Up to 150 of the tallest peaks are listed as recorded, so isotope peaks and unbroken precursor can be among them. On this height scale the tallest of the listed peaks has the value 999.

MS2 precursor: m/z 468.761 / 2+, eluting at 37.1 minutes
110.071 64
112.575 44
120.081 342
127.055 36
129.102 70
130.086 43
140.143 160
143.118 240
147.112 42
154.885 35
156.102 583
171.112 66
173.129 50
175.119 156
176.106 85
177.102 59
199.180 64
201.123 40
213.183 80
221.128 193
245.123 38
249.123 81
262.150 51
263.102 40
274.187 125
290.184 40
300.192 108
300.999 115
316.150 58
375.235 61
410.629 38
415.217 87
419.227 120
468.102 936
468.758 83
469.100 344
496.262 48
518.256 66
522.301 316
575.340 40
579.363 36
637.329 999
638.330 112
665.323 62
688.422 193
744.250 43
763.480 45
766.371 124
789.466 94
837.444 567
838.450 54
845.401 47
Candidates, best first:
1. VK[Lactyl]DFLSR, strong, 90%
Mods: lactylation on K2; Chemical formula: C42H69N11O13; Order taken from the database: none
Marked peaks: [(175.119, "y1"), (262.150, "y2"), (375.235, "y3"), (522.301, "y4"), (637.329, "y5"), (837.444, "y6"), (419.227, "y6^2"), (300.192, "b2"), (415.217, "b3"), (245.123, "y2-NH3"), (468.758, "precursor^2"), (173.129, "internal-LS-CO"), (201.123, "internal-LS"), (263.102, "internal-DF"), (316.150, "internal-K[Lactyl]D"), (120.081, "Imm-F"), (638.330, "y5 13C"), (838.450, "y6 13C")]

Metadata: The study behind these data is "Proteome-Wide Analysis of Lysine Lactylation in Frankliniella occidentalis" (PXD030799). Sample: Frankliniella sp. BIOUG14947-G11. Sample details: material: whole insect; extract: anti-lactyllysine immunoaffinity enrichment. Proteolysis was carried out with trypsin. Fragmentation by HCD; spectra measured on Q Exactive HF.